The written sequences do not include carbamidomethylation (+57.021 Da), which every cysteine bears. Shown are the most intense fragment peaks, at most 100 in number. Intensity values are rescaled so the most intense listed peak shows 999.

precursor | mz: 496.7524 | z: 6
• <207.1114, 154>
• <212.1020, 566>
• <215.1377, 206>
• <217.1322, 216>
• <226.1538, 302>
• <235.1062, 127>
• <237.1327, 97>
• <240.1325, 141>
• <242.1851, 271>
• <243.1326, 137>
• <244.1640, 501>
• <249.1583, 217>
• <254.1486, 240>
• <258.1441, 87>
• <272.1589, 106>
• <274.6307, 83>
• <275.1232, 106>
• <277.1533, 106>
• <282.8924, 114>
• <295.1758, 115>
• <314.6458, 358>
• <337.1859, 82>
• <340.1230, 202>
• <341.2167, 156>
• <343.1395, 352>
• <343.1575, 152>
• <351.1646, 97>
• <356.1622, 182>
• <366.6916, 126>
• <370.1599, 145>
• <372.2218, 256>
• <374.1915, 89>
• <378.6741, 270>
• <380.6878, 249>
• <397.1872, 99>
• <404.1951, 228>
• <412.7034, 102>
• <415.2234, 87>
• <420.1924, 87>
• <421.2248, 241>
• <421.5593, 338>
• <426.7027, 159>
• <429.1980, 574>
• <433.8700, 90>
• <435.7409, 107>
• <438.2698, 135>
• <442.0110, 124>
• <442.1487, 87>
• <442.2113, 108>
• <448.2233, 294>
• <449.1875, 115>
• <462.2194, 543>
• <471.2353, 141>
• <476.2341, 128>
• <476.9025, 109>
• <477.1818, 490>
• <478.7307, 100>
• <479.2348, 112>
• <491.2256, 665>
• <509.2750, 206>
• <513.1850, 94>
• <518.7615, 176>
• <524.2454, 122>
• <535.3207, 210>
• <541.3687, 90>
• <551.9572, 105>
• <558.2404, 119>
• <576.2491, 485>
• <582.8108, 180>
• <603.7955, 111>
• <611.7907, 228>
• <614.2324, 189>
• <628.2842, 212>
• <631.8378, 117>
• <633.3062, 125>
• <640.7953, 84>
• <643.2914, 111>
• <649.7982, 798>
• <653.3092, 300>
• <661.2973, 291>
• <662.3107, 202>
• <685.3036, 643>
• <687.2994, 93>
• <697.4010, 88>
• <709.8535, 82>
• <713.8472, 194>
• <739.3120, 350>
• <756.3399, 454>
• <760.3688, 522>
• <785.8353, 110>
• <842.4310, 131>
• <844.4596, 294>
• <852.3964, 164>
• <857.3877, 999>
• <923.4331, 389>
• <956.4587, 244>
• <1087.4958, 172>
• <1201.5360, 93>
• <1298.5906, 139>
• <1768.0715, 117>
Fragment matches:
  244.1640 y2 +PK
  404.1951 y3 +C
  491.2256 y4 +S
  628.2842 y5 +H
  314.6458 y5^2+
  685.3036 y6 +G
  343.1575 y6^2+
  756.3399 y7 +A
  378.6741 y7^2+
  857.3877 y8 +T
  429.1980 y8^2+
  956.4587 y9 +V
  478.7307 y9^2+
  1087.4958 y10 +M
  1201.5360 y11 +N
  1298.5906 y12 +P
  649.7982 y12^2+
  713.8472 y13^2+ +K
  476.2341 y13^3+
  272.1589 b3 +ALS
  524.2454 b5 +DH
  661.2973 b6 +H
  760.3688 b7 +V
  380.6878 b7^2+
  923.4331 b8 +Y
  462.2194 b8^2+
  518.7615 b9^2+ +L
  611.7907 b11^2+ +EG
  662.3107 b12^2+ +T
  226.1538 y2-H2O
  739.3120 y7-NH3
  370.1599 y7-NH3^2+
  420.1924 y8-H2O^2+
  640.7953 y12-H2O^2+
  254.1486 b3-H2O
  643.2914 b6-H2O
  653.3092 b12-H2O^2+
  709.8535 b13-H2O^2+
  633.3062 a6
  212.1020 int PN
  215.1377 int TL
  237.1327 int HV
  242.1851 int LK
  243.1326 int LE
  249.1583 int YL-CO
  275.1232 int HH
  277.1533 int YL
  340.1230 int SDH
  343.1395 int PNM
  374.1915 int HHV
  442.1487 int GHSC
  442.2113 int PNMV
  471.2353 int KPNM
  477.1818 int SDHH
  479.2348 y9^2+ 13C
ID: ALSDHHVYLEGTLLKPNMVTAGHSCPK 0.99
Chemical formula: C130H207N37O39S2
Observed mass: 2974.471 Da

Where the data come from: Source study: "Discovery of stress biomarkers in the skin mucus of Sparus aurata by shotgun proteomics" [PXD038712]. The origin of the sample is Sparus aurata. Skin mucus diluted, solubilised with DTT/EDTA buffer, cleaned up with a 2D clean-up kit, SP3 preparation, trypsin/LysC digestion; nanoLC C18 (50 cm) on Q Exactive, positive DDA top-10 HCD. Recorded for this sample: material: skin mucus; treatment: hypoxia. Digestion: trypsin. Source instrument: Q Exactive.